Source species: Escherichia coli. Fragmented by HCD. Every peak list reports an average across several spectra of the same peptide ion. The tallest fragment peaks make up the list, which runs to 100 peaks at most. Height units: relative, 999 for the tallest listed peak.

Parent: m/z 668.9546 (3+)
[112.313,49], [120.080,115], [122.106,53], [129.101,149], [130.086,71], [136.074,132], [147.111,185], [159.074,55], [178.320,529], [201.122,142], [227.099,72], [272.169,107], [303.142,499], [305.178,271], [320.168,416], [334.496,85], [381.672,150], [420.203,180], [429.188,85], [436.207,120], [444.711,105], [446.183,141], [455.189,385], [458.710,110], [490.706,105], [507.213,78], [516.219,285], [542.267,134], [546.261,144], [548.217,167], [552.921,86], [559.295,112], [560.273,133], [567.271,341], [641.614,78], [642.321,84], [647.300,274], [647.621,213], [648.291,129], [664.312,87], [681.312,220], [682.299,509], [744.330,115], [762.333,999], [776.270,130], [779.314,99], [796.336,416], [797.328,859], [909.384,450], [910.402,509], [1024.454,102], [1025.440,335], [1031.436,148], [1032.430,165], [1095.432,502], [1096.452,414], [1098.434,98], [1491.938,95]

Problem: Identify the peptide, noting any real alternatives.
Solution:
1. YRPETDM[Oxidation]ADLDN[Deamidated]FDSAK [almost certain, 99%]

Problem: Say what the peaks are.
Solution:
| m/z | ion |
|---|---|
| 147.111 | y1 +K |
| 305.178 | y3 +SA |
| 420.203 | y4 +D |
| 567.271 | y5 +F |
| 682.299 | y6 +N[Deamidated] |
| 797.328 | y7 +D |
| 910.402 | y8 +L |
| 1025.440 | y9 +D |
| 1096.452 | y10 +A |
| 320.168 | b2 +YR |
| 546.261 | b4 +PE |
| 647.300 | b5 +T |
| 762.333 | b6 +D |
| 381.672 | b6^2+ |
| 455.189 | b7^2+ +M[Oxidation] |
| 490.706 | b8^2+ +A |
| 1095.432 | b9 +D |
| 548.217 | b9^2+ |
| 129.101 | y1-18 |
| 130.086 | y1-17 |
| 201.122 | y2-17 |
| 779.314 | y7-18 |
| 303.142 | b2-17 |
| 744.330 | b6-18 |
| 446.183 | b7-18^2+ |
| 1031.436 | b9-64 |
| 647.621 | prec-64^3+ |
| 159.074 | SA internal |
| 227.099 | PE internal |
| 120.080 | F immonium |
| 136.074 | Y immonium |
| 1032.430 | b9-64 isotope |

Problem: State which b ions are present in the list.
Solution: b2, b4, b5, b6, b7, b8 and b9.